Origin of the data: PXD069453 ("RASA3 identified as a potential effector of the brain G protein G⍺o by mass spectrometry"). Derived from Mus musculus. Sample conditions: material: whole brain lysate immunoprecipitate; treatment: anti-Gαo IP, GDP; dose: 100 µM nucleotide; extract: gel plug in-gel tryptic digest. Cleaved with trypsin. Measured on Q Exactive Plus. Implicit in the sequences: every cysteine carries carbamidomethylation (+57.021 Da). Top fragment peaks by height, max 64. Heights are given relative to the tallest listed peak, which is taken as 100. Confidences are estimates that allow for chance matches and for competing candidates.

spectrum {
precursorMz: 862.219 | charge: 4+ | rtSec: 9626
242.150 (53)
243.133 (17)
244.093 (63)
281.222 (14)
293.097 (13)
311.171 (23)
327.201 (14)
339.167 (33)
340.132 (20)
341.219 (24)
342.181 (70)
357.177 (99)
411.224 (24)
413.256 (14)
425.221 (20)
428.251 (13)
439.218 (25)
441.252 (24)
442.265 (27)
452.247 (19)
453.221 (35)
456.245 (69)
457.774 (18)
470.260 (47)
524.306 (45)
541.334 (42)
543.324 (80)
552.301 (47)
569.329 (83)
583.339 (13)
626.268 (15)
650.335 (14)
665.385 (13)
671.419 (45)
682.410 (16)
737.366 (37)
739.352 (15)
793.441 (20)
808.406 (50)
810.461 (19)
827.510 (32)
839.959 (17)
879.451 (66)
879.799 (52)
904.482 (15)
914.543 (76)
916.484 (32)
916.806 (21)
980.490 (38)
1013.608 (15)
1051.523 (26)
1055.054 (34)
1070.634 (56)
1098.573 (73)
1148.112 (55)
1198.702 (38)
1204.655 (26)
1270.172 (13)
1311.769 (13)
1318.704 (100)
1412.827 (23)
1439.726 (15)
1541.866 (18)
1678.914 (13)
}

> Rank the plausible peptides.
VLENILQPMIVSGMLEHETIQGVSGVKPTGLR (confident, 99%)

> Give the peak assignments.
543.324: y5 | 671.419: y6 | 827.510: y8 | 914.543: y9 | 457.774: y9++ | 1013.608: y10 | 1070.634: y11 | 1198.702: y12 | 1311.769: y13 | 1412.827: y14 | 1541.866: y15 | 1678.914: y16 | 839.959: y16++ | 904.482: y17++ | 1055.054: y20++ | 1098.573: y21++ | 1148.112: y22++ | 1204.655: y23++ | 1270.172: y24++ | 1318.704: y25++ | 879.451: y25+++ | 456.245: b4 | 569.329: b5 | 682.410: b6 | 810.461: b7 | 439.218: b4-NH3 | 552.301: b5-NH3 | 665.385: b6-NH3 | 793.441: b7-NH3 | 428.251: a4 | 541.334: a5 | 242.150: LQ internal | 243.133: LE internal | 244.093: EN internal | 327.201: KPT internal | 339.167: LEN-H2O internal | 341.219: NIL internal | 357.177: LEN internal | 441.252: PMIV internal | 470.260: LENI internal

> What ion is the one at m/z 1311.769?
The ion observed at m/z 1311.769 is y13. It represents the last 13 residues (IQGVSGVKPTGLR), charge 1+.

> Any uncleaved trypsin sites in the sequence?
Zero.